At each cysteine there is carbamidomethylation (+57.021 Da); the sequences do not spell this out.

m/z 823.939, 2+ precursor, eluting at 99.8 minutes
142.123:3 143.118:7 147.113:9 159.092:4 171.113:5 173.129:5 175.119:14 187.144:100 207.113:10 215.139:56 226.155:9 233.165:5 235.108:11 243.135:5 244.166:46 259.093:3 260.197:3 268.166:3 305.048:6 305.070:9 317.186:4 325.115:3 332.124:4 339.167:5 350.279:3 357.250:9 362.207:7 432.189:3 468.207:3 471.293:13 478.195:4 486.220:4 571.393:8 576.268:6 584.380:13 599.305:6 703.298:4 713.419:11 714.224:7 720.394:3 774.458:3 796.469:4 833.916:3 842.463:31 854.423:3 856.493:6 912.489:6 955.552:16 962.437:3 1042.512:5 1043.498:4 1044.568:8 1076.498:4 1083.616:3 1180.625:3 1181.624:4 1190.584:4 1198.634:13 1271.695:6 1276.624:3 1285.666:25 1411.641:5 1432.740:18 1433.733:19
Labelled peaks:
  147.113 y(1)
  244.166 y(2)
  357.250 y(3)
  471.293 y(4)
  584.380 y(5)
  713.419 y(6)
  842.463 y(7)
  955.552 y(8)
  1083.616 y(9)
  1198.634 y(10)
  1285.666 y(11)
  1432.740 y(12)
  215.139 b(2)
  362.207 b(3)
  226.155 y(2)-H2O
  1180.625 y(10)-H2O
  187.144 a(2)
  207.113 internal-FS-CO
  235.108 internal-FS
  243.135 internal-IE
  259.093 internal-EE
  478.195 internal-FSS[Formyl]Q
  486.220 internal-S[Formyl]QIE
  1181.624 y(10)-H2O+i
  1433.733 y(12)+i
Proposed peptide: TLFSS[Formyl]QIEELNLPK
How sure: 90%
Mods: formylation on S5; Share of listed intensity explained: 70%; Bond coverage: 12 of 13; Taxon: Mus musculus; Neutral mass: 1645.863 Da; Stretches of unproven order: T1-L2

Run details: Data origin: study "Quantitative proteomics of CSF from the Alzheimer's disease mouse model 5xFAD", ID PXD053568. Biological source: Mus musculus. Sample conditions: material: cerebrospinal fluid. Proteins were digested with trypsin. Precursors were fragmented using HCD; instrument: Q Exactive HF.